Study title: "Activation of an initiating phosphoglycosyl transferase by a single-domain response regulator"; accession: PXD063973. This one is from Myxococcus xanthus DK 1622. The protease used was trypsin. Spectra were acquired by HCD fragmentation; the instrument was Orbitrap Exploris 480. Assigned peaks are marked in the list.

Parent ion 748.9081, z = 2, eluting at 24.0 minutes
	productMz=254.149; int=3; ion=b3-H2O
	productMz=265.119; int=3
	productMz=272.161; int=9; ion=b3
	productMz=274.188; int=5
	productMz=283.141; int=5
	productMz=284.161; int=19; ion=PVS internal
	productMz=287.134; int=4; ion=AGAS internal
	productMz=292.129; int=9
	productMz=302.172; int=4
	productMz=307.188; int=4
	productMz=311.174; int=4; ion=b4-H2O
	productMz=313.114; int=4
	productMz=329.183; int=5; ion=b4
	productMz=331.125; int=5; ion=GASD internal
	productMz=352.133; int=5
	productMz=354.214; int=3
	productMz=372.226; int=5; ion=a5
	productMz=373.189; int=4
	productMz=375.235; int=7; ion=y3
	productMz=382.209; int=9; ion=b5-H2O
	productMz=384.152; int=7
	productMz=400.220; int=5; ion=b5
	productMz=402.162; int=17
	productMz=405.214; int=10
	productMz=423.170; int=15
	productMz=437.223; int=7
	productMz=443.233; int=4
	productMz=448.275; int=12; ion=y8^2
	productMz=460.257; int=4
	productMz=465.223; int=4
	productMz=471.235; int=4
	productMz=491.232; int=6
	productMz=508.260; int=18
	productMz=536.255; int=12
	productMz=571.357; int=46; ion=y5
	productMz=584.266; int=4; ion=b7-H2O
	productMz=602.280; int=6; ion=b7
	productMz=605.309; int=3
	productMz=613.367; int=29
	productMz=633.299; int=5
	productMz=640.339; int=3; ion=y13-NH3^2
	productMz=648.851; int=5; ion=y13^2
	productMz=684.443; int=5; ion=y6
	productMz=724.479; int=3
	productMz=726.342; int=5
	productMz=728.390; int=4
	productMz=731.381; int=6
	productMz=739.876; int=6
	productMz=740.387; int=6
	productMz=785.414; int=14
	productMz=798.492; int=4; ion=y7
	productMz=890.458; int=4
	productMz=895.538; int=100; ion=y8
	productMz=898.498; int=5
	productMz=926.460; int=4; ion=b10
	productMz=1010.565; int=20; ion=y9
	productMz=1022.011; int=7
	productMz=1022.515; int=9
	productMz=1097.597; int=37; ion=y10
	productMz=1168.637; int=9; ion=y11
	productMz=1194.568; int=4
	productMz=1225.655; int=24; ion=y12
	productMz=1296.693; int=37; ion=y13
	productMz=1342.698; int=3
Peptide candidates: {"TVAGASDPNLPVSIR": "99%"}
Modifications: none
Molecular formula: C64H109N19O22
Mass error: +1.5 ppm
Share of listed intensity explained: 59%
Bond coverage: 10 of 14
Protein: PilH (pilH, O30385)
Species: Myxococcus xanthus
Measured neutral mass: 1495.802 Da